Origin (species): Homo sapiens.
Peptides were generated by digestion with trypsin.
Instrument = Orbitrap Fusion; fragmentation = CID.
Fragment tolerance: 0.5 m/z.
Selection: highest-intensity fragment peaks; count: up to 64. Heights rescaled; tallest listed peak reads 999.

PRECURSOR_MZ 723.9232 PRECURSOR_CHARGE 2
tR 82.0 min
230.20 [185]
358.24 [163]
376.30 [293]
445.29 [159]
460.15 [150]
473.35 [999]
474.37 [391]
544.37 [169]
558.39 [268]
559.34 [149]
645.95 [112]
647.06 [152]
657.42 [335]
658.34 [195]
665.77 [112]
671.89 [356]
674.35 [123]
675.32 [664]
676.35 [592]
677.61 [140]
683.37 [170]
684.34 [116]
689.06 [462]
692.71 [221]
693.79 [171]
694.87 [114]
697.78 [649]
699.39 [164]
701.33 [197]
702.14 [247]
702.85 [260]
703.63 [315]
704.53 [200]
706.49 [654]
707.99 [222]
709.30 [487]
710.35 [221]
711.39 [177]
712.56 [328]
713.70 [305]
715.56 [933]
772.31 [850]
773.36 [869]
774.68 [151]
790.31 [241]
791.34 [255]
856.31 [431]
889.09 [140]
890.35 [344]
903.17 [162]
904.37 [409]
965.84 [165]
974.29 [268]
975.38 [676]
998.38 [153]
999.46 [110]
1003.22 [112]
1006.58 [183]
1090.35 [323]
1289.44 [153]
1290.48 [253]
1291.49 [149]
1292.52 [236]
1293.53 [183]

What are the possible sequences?
#1 [+229.1629]-QSLVDMAPK[+229.1629], 99%

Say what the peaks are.
b1+ 358.24
y1+ 376.30
b2+ 445.29
y2+ 473.35
y2+ isotope 474.37
y3+ 544.37
b3+ 558.39
b4+ 657.42
y4+ 675.32
b5+ 772.31
y5+ 790.31

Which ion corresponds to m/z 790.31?
The peak at m/z 790.31 is y5+: the last 5 residues (DMAPK), charge 1+.